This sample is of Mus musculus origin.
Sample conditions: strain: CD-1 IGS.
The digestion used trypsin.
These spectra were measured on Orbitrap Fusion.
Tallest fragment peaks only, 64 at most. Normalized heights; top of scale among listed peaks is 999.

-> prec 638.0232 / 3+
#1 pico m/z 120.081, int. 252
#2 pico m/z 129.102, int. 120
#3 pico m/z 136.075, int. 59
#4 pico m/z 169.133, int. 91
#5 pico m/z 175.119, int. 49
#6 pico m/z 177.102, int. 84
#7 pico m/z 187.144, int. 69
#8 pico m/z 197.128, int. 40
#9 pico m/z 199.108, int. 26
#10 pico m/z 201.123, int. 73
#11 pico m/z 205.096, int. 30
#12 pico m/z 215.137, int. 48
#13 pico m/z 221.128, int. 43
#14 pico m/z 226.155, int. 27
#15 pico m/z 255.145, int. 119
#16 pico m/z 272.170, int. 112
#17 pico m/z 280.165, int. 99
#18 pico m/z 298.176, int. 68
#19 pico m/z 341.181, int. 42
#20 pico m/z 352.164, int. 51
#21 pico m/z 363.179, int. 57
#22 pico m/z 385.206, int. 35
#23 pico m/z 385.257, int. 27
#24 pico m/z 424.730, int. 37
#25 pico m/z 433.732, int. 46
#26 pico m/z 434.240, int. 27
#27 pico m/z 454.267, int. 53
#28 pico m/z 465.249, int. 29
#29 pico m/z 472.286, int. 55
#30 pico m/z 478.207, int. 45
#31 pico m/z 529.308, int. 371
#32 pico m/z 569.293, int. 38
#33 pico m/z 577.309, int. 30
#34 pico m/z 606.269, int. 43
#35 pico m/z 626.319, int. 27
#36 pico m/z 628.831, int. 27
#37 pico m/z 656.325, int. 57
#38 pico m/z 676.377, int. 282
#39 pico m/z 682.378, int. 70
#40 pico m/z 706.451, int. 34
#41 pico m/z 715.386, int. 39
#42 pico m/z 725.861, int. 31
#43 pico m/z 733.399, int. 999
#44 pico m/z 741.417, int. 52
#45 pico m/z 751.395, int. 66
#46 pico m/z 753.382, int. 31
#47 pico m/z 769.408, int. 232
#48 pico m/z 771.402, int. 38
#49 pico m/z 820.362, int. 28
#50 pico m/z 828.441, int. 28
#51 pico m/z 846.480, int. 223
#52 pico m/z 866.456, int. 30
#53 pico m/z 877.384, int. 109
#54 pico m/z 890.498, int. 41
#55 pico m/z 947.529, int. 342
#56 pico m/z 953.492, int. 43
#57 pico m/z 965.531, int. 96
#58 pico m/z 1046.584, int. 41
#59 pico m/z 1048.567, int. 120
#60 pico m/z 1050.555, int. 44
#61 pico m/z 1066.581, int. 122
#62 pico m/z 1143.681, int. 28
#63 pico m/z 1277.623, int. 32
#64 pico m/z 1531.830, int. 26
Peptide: PKDIDLSPVTIGFGSIPR (high)
PTMs: none
Formula: C87H142N22O26
Calculated monoisotopic mass: 1911.0466 Da
Cleavages seen: 16 of 17
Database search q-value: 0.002
Neutral mass: 1911.048 Da
Peptide ends: one end was not made by the enzyme
Marked peaks: F immonium 120.081, internal PV-CO 169.133, y1 175.119, internal GF-CO 177.102, internal TI-CO 187.144, internal PV 197.128, internal LS 201.123, internal GF 205.096, internal TI 215.137, b2 226.155, y2-NH3 255.145, y2 272.170, internal LSP-H2O 280.165, internal LSP 298.176, b3 341.181, b7^2 385.206, y3 385.257, b8-H2O^2 424.730, b8^2 433.732, b4 454.267, y4 472.286, y5 529.308, b5 569.293, y6 676.377, b6 682.378, y7-H2O 715.386, y7 733.399, a7 741.417, b7-H2O 751.395, b7 769.408, y8 846.480, b8 866.456, y9 947.529, b9 965.531, y10 1046.584, b10-H2O 1048.567, b10 1066.581